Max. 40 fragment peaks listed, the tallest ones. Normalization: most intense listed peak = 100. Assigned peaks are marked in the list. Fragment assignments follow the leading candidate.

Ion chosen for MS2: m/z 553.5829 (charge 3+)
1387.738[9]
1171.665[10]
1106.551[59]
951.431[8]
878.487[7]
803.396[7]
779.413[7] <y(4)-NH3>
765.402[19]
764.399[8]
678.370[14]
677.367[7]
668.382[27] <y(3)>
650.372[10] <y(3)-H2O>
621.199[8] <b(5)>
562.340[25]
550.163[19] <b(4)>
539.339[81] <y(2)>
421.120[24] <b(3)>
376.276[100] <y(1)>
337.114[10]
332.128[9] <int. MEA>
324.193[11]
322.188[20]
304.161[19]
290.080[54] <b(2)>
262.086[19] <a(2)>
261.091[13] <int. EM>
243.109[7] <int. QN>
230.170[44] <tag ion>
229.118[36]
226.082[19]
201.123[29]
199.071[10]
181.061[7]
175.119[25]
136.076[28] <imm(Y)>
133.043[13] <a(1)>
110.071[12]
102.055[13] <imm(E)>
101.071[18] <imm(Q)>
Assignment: C[Carbamidomethyl]EMEAQNQEYK[TMT6plex] 99%
Modifications: carbamidomethylation on C1 and a TMT 6/10/11-plex tag on K11; Precursor error: -0.6 ppm; Explained intensity: 57%; Species: Homo sapiens; Precursor neutral mass: 1657.727 Da

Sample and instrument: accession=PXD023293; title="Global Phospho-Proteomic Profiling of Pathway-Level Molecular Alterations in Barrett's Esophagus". Biological source: Homo sapiens. The sample: material: esophageal biopsy; multiplexed: Barrett's esophagus, paired adjacent normal and non-Barrett's control biopsies. The protease here was trypsin. MS/MS acquired on Q Exactive HF-X. Fragment m/z values are singly charged equivalents where a charge could be assigned, and as recorded otherwise.